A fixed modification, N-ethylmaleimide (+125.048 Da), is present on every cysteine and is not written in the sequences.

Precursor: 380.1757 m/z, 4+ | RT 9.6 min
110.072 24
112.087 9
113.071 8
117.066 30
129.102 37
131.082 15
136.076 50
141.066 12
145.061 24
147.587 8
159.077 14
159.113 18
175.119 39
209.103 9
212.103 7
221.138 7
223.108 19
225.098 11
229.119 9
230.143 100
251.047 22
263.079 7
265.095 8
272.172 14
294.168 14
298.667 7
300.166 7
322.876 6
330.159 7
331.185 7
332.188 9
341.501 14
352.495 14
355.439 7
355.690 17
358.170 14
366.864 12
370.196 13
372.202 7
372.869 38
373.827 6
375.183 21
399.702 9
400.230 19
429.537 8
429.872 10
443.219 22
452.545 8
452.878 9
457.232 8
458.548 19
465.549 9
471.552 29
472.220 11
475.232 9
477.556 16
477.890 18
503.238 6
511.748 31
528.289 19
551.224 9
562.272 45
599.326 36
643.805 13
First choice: SGSYTHSHSDQRR (very strong)
PTMs: none
Formula: C60H92N24O23
Mass error: -2.0 ppm
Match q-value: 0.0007
Peak identities: H immonium (110.072) | R-NH3 immonium (112.087) | a2 (117.066) | Y immonium (136.076) | b2 (145.061) | y1 (175.119) | internal HS (225.098) | y3^2+ (230.143) | y8^3+ (341.501) | y9^3+ (375.183) | y6^2+ (399.702) | y10^3+ (429.537) | y10^3+ 13C (429.872) | y7^2+ (443.219) | y11^3+ (458.548) | y12^3+ (477.556) | y12^3+ 13C (477.890) | y8-NH3^2+ (503.238) | y8^2+ (511.748) | y9^2+ (562.272) | y10^2+ (643.805)

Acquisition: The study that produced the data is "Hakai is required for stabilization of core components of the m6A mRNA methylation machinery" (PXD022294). The sample under study is from Drosophila melanogaster. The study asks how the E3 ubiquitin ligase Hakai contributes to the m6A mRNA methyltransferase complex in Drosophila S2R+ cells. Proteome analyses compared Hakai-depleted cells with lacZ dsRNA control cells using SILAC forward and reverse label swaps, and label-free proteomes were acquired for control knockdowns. Sample conditions: strain: S2R+; material: cells; genotype: control knockdown (lacZ dsRNA). Proteins were subjected to digestion with trypsin. Note that the data were acquired on Q Exactive Plus with HCD fragmentation.